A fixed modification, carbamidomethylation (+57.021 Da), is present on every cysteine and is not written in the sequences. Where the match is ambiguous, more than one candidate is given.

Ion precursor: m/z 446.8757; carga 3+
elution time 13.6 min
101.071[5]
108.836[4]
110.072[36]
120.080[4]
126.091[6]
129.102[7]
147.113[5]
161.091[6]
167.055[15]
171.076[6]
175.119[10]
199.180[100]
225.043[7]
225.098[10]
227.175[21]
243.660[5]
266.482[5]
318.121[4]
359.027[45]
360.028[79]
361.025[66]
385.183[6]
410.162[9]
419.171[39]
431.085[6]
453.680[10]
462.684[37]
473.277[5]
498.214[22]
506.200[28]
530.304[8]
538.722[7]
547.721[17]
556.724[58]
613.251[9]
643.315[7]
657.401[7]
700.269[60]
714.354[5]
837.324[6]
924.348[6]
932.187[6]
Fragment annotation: 175.119 -> y1 +R | 498.214 -> y3 +YC | 613.251 -> y4 +D | 700.269 -> y5 +S | 837.324 -> y6 +H | 419.171 -> y6++ | 924.348 -> y7 +S | 462.684 -> y7++ | 506.200 -> y8++ +S | 556.724 -> y9++ +T | 227.175 -> b2 +LI | 318.121 -> y2-NH3 | 410.162 -> y6-H2O++ | 453.680 -> y7-H2O++ | 547.721 -> y9-H2O++ | 199.180 -> a2 | 225.098 -> internal SH | 110.072 -> imm. H
Rank 1: LITSSHSDYCR (firm, 99%)
Modifications: only the fixed ones
Chemical formula: C55H87N17O20S
Intensity explained: 60%
Cleavages seen: 8 of 10
Protein: 5'-nucleotidase domain-containing protein 1 (NT5DC1, Q5TFE4)
Organism: Homo sapiens
Precursor neutral mass: 1337.605 Da
Residues whose order the peaks leave open: Y9-C10

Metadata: Organism: Homo sapiens. The sample: run type: fraction series; strain: Hep3B; material: cells; health: hepatocellular carcinoma; method: Q Exactive, data-dependent LC-MS/MS; fraction: fraction 2. Method used for fragmentation: HCD.